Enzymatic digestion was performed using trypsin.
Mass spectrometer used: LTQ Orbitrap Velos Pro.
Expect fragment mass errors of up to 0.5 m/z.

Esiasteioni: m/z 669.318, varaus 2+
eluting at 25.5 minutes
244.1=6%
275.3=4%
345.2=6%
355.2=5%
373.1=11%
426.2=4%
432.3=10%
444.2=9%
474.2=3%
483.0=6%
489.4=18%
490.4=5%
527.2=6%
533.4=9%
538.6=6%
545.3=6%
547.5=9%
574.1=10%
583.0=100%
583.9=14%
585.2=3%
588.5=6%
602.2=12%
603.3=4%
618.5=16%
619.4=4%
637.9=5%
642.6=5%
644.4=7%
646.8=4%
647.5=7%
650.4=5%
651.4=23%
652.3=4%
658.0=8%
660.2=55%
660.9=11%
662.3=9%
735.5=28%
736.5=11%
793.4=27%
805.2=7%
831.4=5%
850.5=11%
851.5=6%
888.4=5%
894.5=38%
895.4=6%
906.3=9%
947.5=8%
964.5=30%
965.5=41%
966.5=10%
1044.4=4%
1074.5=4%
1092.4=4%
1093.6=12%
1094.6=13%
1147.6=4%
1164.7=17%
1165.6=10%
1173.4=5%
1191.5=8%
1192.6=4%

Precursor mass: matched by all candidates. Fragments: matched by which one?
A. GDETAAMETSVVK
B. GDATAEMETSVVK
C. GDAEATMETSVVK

Choice C (GDAEATMETSVVK). Looking at matched b and y ions, we get 13 for A, 15 for B and 20 for C.

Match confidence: 99%
Fragment ions:
| m/z | ion |
|---|---|
| 583.0 | y11^2+ |
| 660.2 | p-18^2+ |
| 965.5 | y9 |
| 894.5 | y8 |
| 793.4 | y7 |
| 1094.6 | y10 |
| 373.1 | b4 |
| 432.3 | y4 |
| 966.5 | y9 isotope |
| 444.2 | b5 |
| 662.3 | y6 |
| 906.3 | b9 |
| 533.4 | y5 |
| 947.5 | y9-18 |
| 1191.5 | b12 |
| 644.4 | y6-18 |
| 805.2 | b8 |
| 527.2 | b6-18 |
| 545.3 | b6 |
| 895.4 | y8 isotope |
| 244.1 | b3 |
| 1173.4 | b12-18 |
| 888.4 | b9-18 |
| 355.2 | b4-18 |
| 1074.5 | b11-18 |
| 426.2 | b5-18 |
| 1092.4 | b11 |
| 1147.6 | y11-18 |
| 1192.6 | b12 isotope |